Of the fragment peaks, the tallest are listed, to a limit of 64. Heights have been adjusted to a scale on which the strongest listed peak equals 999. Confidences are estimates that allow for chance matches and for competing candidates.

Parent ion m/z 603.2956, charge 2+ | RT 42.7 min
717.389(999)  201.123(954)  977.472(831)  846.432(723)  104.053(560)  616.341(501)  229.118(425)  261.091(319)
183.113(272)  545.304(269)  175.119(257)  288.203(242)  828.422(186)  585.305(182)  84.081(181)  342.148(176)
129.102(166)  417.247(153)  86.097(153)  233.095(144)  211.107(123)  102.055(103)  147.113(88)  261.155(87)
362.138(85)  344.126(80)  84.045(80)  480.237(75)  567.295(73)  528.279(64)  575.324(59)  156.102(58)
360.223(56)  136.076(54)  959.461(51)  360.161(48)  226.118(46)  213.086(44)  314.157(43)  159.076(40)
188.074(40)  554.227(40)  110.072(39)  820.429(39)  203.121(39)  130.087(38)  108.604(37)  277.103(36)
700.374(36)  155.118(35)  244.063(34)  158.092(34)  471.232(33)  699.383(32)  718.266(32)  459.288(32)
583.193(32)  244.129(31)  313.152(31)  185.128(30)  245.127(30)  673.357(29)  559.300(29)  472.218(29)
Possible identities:
  EVMETAQEIR (0.99)
Elemental formula: C49H84N14O19S
Theoretical neutral mass: 1204.5758 Da
Precursor mass error: +0.7 ppm
Explained intensity: 78%
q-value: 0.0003
Source protein: Putative lipoprotein (PBR_2761, D8DZ48)
Taxon: Segatella baroniae
Precursor neutral mass: 1204.577 Da
Assigned peaks: 84.045 -> immonium E-H2O, 86.097 -> immonium L/I, 102.055 -> a1, 104.053 -> immonium M, 158.092 -> y1-NH3, 175.119 -> y1, 201.123 -> a2, 211.107 -> b2-H2O, 229.118 -> b2, 233.095 -> ME-CO internal, 261.091 -> ME internal, 288.203 -> y2, 342.148 -> b3-H2O, 344.126 -> MET-H2O internal, 360.161 -> b3, 362.138 -> MET internal, 417.247 -> y3, 480.237 -> y8-H2O 2+, 528.279 -> y4-NH3, 545.304 -> y4, 616.341 -> y5, 699.383 -> y6-H2O, 717.389 -> y6, 828.422 -> y7-H2O, 846.432 -> y7, 959.461 -> y8-H2O, 977.472 -> y8

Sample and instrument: Sample from Segatella baroniae B14. Prevotella bryantii B14 was grown anaerobically with or without monensin (ethanol vehicle control) and sampled over 72 h for label-free proteomics. The design compares monensin-treated and control cultures across time points, with triplicate cultures. Experimental condition: strain: B14; material: cells; medium: M2-B. Peptides were produced with trypsin as the protease. Which instrument and fragmentation? Q Exactive HF and HCD.